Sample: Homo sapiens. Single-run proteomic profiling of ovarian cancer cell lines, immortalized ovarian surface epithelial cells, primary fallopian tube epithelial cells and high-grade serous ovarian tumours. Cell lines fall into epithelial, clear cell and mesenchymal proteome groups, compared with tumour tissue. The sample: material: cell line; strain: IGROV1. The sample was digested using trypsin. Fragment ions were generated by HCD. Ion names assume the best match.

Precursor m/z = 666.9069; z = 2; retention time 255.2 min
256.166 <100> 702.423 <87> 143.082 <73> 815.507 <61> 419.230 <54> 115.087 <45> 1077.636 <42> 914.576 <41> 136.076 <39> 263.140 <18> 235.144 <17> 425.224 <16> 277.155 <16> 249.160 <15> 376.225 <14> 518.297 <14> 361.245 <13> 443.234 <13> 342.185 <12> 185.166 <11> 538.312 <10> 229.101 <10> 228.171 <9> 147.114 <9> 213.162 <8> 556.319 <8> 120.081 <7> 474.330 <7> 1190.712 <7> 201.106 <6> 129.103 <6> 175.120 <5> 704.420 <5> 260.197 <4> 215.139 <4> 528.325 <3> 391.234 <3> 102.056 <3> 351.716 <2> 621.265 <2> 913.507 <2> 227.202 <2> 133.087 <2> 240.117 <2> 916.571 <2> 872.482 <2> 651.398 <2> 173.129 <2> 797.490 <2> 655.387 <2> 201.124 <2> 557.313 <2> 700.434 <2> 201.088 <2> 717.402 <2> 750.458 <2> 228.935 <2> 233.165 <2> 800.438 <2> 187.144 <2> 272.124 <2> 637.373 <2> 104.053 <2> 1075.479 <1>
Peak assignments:
147.114,y1
260.197,y2
361.245,y3
474.330,y4
702.423,y6
351.716,y6 2+
815.507,y7
914.576,y8
1077.636,y9
143.082,b1
256.166,b2
419.230,b3
518.297,b4
129.103,y1-H2O
797.490,y7-H2O
115.087,a1
228.171,a2
391.234,a3
185.166,internal VL-CO
187.144,internal LT-CO
201.106,internal PM-CO
213.162,internal VL
215.139,internal LT
229.101,internal PM
235.144,internal YV-CO
249.160,internal IY-CO
263.140,internal YV
277.155,internal IY
342.185,internal LPM
376.225,internal IYV
443.234,internal PMLT
556.319,internal PMLTI
104.053,Imm-M
136.076,Imm-Y
Interpretation: [Carbamyl]-VIYVLPMLTIK
Confidence: 0.99
Modified residues: carbamylation on the N-terminus | Elemental formula: C64H109N13O15S | Calculated monoisotopic mass: 1331.7887 Da | Error: +7.9 ppm | Intensity explained: 89% | From protein: Leucine--tRNA ligase, cytoplasmic (LARS1, Q9P2J5) | Protein positions: 371-381 | Organism: Homo sapiens | Residues whose order the peaks leave open: P6-M7